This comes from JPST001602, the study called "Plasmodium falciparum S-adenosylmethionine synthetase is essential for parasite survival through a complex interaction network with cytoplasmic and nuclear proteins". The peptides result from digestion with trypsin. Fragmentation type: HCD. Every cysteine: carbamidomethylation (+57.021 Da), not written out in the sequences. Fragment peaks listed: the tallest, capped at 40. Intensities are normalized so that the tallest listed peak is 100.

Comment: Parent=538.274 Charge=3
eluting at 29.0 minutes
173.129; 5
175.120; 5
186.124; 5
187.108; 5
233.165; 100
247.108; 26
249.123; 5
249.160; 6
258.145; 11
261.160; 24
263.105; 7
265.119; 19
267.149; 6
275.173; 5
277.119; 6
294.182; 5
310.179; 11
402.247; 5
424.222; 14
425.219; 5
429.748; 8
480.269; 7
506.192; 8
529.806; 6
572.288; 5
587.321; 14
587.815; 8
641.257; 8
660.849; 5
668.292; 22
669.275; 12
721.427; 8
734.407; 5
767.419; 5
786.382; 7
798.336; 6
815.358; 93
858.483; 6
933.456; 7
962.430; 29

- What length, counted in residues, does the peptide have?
  A total of 13 residues.

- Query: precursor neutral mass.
  From (m/z − 1.00728) × 3 we get 1611.800 Da.

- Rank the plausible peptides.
  EYFDVTHAYVIQK
Probability: 0.99

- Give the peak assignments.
  265.119 a_2, 587.321 y_10^2+, 258.145 y_2-NH3, 429.748 y_7^2+, 721.427 y_6, 480.269 y_8^2+, 858.483 y_7, 529.806 y_9^2+, 660.849 y_11^2+, 275.173 y_2

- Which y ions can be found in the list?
  y2, y6, y7, y8, y9, y10 and y11.

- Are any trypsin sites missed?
  Missed sites: 0.

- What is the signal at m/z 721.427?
  m/z 721.427 is identified as y_6, representing the last 6 residues (AYVIQK), charge 1+.